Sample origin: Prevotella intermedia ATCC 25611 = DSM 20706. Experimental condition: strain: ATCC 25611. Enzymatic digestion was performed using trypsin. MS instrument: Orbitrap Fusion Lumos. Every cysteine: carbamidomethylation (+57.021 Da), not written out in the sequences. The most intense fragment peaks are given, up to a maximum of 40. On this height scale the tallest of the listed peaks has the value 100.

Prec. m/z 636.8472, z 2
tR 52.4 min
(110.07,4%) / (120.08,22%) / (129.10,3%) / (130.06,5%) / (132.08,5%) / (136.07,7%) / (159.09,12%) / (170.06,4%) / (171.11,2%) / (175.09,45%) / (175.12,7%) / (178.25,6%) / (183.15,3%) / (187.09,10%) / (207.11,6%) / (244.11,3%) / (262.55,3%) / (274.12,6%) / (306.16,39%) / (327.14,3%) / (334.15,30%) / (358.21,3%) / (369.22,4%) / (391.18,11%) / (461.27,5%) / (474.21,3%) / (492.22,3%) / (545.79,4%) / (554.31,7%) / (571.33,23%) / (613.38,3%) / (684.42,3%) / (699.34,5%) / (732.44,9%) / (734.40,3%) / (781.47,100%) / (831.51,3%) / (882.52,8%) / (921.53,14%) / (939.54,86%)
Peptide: FWGTPLPIWR, 99%
Precursor mass error: -1.3 ppm | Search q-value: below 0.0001 | Organism: Prevotella intermedia | Observed mass: 1271.680 Da | Residues whose order the peaks leave open: F1-W2, P7-W9
Peak assignments:
781.47: y6
939.54: y8
306.16: a2
334.15: b2
571.33: y4
120.08: imm F
921.53: y8-18
159.09: imm W
391.18: b3
882.52: y7
175.12: y1
554.31: y4-17
461.27: y8-18^2
492.22: b4
244.11: int WG
684.42: y5
474.21: b4-18